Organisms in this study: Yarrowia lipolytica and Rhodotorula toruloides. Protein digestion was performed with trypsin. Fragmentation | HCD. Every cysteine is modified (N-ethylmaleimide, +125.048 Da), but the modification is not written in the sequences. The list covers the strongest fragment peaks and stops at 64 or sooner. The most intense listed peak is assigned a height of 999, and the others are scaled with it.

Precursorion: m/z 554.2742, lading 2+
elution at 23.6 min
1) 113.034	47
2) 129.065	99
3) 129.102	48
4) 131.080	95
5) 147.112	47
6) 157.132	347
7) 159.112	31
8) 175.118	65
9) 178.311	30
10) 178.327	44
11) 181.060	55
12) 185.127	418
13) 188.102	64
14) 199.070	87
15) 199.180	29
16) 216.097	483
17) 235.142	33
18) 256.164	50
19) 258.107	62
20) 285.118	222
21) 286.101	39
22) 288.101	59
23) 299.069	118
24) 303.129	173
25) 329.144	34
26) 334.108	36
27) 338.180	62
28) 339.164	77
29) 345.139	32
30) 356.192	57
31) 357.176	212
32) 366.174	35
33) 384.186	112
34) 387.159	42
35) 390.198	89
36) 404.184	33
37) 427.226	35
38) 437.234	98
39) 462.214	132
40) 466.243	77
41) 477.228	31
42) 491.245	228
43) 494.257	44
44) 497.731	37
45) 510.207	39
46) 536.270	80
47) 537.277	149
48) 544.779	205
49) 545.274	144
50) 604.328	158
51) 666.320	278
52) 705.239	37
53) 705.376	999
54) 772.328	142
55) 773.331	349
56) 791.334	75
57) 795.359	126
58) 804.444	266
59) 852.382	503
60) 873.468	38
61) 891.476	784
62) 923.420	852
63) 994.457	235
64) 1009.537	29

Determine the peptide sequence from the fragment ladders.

The precursor, m/z 554.2742 with charge state 2+, has neutral mass 1106.534 Da.

y ladder, starting at 19.018 for water plus a proton, read from the C-terminus:
y1 175.118: +156.100 = R
y2 338.180: +163.062 = Y
y3 466.243: +128.063 = Q
y4 537.277: +71.034 = A
y5 666.320: +129.043 = E
y6 795.359: +129.039 = E
y7 852.382: +57.023 = G
y8 923.420: +71.038 = A
y9 994.457: +71.037 = A
Beyond the last y ion, up to the whole peptide (MH+): 113.08 = L/I

b series | from N-terminus | start H+ (1.007):
b2 185.127: +184.120 = a mass that would fit A + L/I
b3 256.164: +71.037 = A

Matched peptide: LAAGEEAQYR. Calculated mass: 1106.536 Da. Note that the steps do not separate L from I.

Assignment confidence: 99%
Ion assignments:
- a2, 157.13
- y1, 175.12
- b2, 185.13
- b3, 256.16
- int(AGE), 258.11
- int(EAQ), 329.14
- y2, 338.18
- y8 2+, 462.21
- y3, 466.24
- y9 2+, 497.73
- y4, 537.28
- prec-H2O 2+, 545.27
- y5, 666.32
- y6, 795.36
- y7, 852.38
- y8, 923.42
- y9, 994.46
Likely co-fragmented peptide: TNSVTITNEK, charge 2, m/z 553.79; its peaks: y1 147.11, b2 216.10, b3 303.13, y3 390.20, y4 491.25, y5 604.33, y6 705.38, y7 804.44, y8 891.48